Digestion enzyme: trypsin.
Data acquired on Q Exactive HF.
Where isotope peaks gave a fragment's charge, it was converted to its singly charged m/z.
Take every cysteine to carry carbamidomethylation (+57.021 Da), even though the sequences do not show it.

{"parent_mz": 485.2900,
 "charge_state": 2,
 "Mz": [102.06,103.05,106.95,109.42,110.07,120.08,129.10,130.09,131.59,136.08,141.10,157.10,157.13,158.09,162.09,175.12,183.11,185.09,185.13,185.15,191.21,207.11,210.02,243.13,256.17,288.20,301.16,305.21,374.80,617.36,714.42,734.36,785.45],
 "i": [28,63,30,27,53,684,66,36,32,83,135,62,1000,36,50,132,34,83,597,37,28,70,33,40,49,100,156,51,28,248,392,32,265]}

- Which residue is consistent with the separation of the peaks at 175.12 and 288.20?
  Measured gap 113.08 versus residue mass 113.08: a match to leucine or isoleucine (L/I).

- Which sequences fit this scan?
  {"AIAPSLELR": "firm, 99%"}

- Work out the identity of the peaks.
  {"immonium E": 102.06, "int PS-CO": 157.10, "a(2)": 157.13, "y(1)-NH3": 158.09, "y(1)": 175.12, "int PS": 185.09, "b(2)": 185.13, "int LE": 243.13, "b(3)": 256.17, "y(2)": 288.20, "y(5)": 617.36, "y(6)": 714.42, "y(7)": 785.45}

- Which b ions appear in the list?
  b2 and b3.

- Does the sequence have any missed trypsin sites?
  Zero.